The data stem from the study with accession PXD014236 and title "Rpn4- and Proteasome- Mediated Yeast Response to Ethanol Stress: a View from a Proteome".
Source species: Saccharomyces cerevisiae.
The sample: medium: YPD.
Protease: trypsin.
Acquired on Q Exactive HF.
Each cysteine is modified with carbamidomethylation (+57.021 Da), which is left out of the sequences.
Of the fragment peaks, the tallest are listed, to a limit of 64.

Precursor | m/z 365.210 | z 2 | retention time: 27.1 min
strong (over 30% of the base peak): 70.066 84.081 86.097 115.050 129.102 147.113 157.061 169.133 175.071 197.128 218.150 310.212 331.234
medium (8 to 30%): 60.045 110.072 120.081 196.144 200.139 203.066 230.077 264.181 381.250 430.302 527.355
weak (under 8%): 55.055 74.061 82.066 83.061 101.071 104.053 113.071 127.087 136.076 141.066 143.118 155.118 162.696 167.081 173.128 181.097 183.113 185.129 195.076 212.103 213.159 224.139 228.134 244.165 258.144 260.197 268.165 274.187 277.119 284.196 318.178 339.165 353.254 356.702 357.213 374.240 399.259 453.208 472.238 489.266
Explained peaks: 60.045 (a(1)+), 70.066 (P immonium), 84.081 (K-NH3 immonium), 86.097 (L/I immonium), 129.102 (y(1)-H2O+), 147.113 (y(1)+), 169.133 (PV-CO internal), 175.071 (a(2)+), 185.129 (LA internal), 197.128 (PV internal), 200.139 (y(2)-H2O+), 203.066 (b(2)+), 213.159 (VL internal), 218.150 (y(2)+), 264.181 (y(5)++), 284.196 (VLA internal), 310.212 (PVL internal), 331.234 (y(3)+), 381.250 (PVLA internal), 430.302 (y(4)+), 527.355 (y(5)+)
Best hit: SDPVLAK
ID confidence: 0.95
Mods: none | Molecular formula: C32H56N8O11 | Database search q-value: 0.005